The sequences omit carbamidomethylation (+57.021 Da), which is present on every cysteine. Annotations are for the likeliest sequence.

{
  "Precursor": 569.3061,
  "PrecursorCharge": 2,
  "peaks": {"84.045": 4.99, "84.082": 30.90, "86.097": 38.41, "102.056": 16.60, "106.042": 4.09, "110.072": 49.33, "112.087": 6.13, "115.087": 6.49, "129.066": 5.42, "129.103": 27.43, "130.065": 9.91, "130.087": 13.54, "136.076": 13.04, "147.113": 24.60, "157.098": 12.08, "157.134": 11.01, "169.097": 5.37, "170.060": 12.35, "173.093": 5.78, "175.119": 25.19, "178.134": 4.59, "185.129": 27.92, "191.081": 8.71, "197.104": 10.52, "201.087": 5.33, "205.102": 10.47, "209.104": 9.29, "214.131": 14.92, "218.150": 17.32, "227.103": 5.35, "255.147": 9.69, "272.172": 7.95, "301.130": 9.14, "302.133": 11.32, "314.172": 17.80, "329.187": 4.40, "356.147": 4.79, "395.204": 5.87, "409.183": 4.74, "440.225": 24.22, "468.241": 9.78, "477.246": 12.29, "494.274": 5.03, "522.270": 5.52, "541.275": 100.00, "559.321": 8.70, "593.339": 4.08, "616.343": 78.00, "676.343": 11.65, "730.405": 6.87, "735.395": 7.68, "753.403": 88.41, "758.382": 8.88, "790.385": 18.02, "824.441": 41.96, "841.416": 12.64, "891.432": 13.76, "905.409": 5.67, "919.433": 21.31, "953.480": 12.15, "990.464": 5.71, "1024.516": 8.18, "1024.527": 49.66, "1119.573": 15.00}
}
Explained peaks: 84.045 is imm(E-H2O), 86.097 is imm(L/I), 102.056 is imm(E), 110.072 is imm(H), 112.087 is imm(R-NH3), 157.134 is a2, 173.093 is int. AE-CO, 175.119 is y1, 185.129 is b2, 201.087 is int. AE, 209.104 is int. AH, 255.147 is y2-NH3, 272.172 is y2, 314.172 is b3, 409.183 is int. AEAH, 468.241 is y9-H2O^2, 477.246 is y9^2, 494.274 is a5, 522.270 is b5, 559.321 is y5, 616.343 is y6, 735.395 is y7-H2O, 753.403 is y7, 824.441 is y8, 953.480 is y9, 1024.516 is y10
Putative peptide: IAEAHGTSVPR (secure)
PTMs: none
Precursor error: +3.4 ppm
Explained intensity: 48%
Backbone bonds with an ion: 8 of 10
Protein match: General stress protein 69 (yhdN4, A0ABY3YYI5)
Organism: Streptomyces rimosus
Measured neutral mass: 1136.598 Da
Stretches of unproven order: T7-V9

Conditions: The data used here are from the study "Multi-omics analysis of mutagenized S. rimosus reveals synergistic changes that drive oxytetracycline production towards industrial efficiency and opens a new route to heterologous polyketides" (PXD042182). Taxonomy: Streptomyces rimosus subsp. rimosus. The sample: material: cells. Digested with trypsin. Spectrometer: Q Exactive HF. Peaks come from MaxQuant's processed lists, in which most multiply charged fragments are given as 1+.